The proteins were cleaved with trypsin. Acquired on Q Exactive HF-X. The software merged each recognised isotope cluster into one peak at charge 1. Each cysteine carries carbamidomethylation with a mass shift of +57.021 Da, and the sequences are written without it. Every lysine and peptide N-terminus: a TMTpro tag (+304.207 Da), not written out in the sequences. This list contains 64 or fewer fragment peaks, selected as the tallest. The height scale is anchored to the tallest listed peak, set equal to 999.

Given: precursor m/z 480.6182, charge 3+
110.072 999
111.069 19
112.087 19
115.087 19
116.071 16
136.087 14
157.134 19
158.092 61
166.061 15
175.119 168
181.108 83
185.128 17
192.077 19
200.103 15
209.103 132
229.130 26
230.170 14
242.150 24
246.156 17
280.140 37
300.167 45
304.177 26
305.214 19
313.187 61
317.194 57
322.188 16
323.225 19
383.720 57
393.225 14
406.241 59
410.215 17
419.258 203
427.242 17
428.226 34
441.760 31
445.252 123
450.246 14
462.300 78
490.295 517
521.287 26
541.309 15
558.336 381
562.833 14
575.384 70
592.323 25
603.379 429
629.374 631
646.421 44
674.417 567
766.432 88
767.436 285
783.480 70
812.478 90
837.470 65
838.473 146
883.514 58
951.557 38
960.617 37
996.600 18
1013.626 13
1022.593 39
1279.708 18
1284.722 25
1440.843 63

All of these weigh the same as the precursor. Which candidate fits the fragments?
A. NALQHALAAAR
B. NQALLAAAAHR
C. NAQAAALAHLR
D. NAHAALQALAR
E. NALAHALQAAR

E
b and y ion matches: 7 for A, 2 for B, 3 for C, 7 for D and 15 for E.

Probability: 0.99
Fragment annotation:
  175.119 y(1)
  246.156 y(2)
  317.194 y(3)
  445.252 y(4)
  558.336 y(5)
  629.374 y(6)
  766.432 y(7)
  383.720 y(7) 2+
  837.470 y(8)
  419.258 b(1)
  490.295 b(2)
  603.379 b(3)
  674.417 b(4)
  406.241 b(5) 2+
  441.760 b(6) 2+
  158.092 y(1)-NH3
  229.130 y(2)-NH3
  300.167 y(3)-NH3
  427.242 y(4)-H2O
  428.226 y(4)-NH3
  541.309 y(5)-NH3
  462.300 a(2)
  575.384 a(3)
  646.421 a(4)
  157.134 int AL-CO
  181.108 int AH-CO
  185.128 int AL
  200.103 int QA
  209.103 int AH
  242.150 int LQ
  280.140 int AHA
  313.187 int ALQ
  322.188 int LAH
  393.225 int ALAH
  450.246 int HALQ
  110.072 imm(H)
  112.087 imm(R-NH3)
  305.214 whole tag